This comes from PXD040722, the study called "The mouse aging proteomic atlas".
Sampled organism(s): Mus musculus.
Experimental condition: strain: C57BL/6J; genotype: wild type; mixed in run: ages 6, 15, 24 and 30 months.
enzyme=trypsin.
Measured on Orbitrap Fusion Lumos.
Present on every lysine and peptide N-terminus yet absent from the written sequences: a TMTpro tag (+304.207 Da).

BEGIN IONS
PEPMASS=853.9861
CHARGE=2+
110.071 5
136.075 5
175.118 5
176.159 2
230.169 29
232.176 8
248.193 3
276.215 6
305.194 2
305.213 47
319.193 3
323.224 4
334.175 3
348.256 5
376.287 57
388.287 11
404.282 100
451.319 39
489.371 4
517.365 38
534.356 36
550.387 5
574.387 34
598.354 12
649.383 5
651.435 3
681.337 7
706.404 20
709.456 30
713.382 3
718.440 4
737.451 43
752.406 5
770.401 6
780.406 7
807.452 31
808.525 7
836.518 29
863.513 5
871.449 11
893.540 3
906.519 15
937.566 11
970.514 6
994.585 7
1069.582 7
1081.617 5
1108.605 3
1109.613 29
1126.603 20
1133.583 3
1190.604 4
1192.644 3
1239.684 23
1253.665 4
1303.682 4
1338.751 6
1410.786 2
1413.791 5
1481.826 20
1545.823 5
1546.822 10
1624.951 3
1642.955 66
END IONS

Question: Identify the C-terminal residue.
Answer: Lysine, K.

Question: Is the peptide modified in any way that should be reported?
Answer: Yes, specifically oxidation on M9.

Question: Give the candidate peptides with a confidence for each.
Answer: VLGYVTGDM[+15.9949]K [0.99]

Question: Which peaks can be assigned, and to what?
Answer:
imm. Y 136.075
intact tag 305.213
internal LGY 334.175
a1 376.287
b1 404.282
y1 451.319
a2 489.371
b2 517.365
y2-CH4SO 534.356
b3 574.387
y2 598.354
y3-CH4SO 649.383
y4-CH4SO 706.404
a4 709.456
y3 713.382
b4 737.451
y4 770.401
y5-CH4SO 807.452
a5 808.525
b5 836.518
y5 871.449
y6-CH4SO 906.519
b6 937.566
y6 970.514
b7 994.585
y7-CH4SO 1069.582
a8 1081.617
b8 1109.613
y8-CH4SO 1126.603
y7 1133.583
y8 1190.604
b9-CH4SO 1192.644
y9-CH4SO 1239.684
y9 1303.682

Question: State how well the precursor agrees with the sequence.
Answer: The calculated m/z equals 853.9858; accordingly, the error equals +0.4 ppm.

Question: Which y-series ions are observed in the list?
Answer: y1, y2, y3, y4, y5, y6, y7, y8 and y9.

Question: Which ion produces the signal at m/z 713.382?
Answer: The ion y3 gives the peak at m/z 713.382; it corresponds to the last 3 residues (DMK), charge 1+.

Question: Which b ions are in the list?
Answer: b1, b2, b3, b4, b5, b6, b7 and b8.